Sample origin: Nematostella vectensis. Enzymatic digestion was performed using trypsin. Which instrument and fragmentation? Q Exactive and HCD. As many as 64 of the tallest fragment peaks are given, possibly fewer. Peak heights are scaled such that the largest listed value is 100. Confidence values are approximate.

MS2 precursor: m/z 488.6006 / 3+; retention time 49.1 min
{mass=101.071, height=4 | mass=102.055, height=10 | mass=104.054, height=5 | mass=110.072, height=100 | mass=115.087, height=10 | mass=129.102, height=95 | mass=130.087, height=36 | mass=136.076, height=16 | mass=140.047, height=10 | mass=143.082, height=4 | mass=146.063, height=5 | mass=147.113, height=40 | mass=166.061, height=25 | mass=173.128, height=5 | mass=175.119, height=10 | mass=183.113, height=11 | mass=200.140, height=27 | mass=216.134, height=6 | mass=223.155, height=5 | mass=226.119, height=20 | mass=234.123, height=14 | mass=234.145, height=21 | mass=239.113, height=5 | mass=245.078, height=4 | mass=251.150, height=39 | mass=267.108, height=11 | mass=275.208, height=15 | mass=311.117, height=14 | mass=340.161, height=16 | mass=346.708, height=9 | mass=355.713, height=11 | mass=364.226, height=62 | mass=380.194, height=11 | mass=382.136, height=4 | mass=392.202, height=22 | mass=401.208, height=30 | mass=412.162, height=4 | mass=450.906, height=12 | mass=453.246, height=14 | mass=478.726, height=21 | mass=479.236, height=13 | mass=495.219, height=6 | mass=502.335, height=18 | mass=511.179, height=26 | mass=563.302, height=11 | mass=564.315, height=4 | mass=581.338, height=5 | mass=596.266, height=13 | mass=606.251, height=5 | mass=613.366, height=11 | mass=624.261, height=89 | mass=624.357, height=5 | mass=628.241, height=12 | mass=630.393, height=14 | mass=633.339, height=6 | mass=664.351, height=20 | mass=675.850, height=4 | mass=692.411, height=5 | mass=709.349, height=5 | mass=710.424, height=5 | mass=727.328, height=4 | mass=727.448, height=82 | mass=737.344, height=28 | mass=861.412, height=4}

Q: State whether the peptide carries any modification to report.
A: No, none to report.

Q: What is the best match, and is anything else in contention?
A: IHEDELPQNLKK 99%

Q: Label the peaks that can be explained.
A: 101.07 immonium Q, 102.06 immonium E, 110.07 immonium H, 129.10 y1-H2O, 130.09 y1-NH3, 147.11 y1, 223.16 a2, 226.12 int(PQ), 239.11 int(HE-CO), 245.08 int(ED), 251.15 b2, 267.11 int(HE), 275.21 y2, 340.16 int(PQN), 355.71 y6-NH3++, 364.23 y6++, 380.19 b3, 382.14 int(HED), 450.91 y11+++, 453.25 int(LPQN), 495.22 b4, 502.34 y4, 511.18 int(HEDE), 581.34 int(PQNLK), 596.27 a5, 606.25 b5-H2O, 613.37 y5-NH3, 624.26 b5, 630.39 y5, 675.85 y11++, 709.35 a6, 710.42 y6-NH3, 727.45 y6, 737.34 b6